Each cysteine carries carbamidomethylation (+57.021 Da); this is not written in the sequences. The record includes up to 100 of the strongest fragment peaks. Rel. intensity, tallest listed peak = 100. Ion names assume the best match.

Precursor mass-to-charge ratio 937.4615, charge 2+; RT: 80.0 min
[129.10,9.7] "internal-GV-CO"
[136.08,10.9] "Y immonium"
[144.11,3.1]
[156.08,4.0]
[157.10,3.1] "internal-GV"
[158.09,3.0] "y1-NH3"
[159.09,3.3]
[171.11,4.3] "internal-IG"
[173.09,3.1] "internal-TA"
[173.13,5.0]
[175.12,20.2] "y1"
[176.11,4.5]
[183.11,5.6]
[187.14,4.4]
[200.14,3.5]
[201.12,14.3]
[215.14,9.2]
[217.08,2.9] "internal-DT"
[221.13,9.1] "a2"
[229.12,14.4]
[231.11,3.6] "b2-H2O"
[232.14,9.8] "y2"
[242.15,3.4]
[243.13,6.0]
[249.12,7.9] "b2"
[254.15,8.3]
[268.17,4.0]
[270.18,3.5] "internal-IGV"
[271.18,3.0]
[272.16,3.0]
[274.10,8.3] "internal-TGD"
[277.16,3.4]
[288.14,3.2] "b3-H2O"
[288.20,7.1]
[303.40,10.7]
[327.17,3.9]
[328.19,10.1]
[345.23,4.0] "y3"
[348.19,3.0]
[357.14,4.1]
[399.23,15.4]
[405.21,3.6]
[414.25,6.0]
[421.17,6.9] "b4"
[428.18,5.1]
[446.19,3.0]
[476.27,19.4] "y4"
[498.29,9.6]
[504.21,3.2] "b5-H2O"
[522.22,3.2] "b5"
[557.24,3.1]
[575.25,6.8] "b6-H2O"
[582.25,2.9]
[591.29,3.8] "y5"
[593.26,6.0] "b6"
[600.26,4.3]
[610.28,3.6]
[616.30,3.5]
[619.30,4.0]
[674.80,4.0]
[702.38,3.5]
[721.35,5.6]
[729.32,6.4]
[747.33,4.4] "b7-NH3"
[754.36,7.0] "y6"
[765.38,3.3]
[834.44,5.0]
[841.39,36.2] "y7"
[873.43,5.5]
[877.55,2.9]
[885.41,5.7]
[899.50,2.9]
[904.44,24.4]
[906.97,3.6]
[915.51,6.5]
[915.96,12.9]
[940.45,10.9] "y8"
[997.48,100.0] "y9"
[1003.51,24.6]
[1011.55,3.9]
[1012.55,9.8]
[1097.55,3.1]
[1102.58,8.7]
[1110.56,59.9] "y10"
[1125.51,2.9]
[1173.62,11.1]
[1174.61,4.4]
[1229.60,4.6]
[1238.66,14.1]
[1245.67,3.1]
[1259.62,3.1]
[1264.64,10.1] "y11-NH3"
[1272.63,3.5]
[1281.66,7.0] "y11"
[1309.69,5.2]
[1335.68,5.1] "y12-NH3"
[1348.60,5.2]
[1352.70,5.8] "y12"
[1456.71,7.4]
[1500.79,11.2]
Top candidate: FTGDTAK[Carbamyl]IGVSYDMLGR
Confidence: 0.90
Share of listed intensity explained: 49% | Bonds covered: 14 of 16 | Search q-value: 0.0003

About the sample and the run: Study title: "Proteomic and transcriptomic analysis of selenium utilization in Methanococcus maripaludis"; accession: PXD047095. Material from Methanococcus maripaludis was analysed. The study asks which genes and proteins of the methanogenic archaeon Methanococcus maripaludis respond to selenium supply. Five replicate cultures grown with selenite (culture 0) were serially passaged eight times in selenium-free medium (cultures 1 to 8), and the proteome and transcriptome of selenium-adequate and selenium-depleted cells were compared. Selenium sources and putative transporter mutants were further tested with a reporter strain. The sample: strain: JJ (DSM 2067); genome: CP026606; material: cells; medium: McSe medium. The digesting enzyme was trypsin. The mass spectrometer used was Q Exactive, with HCD as the fragmentation method.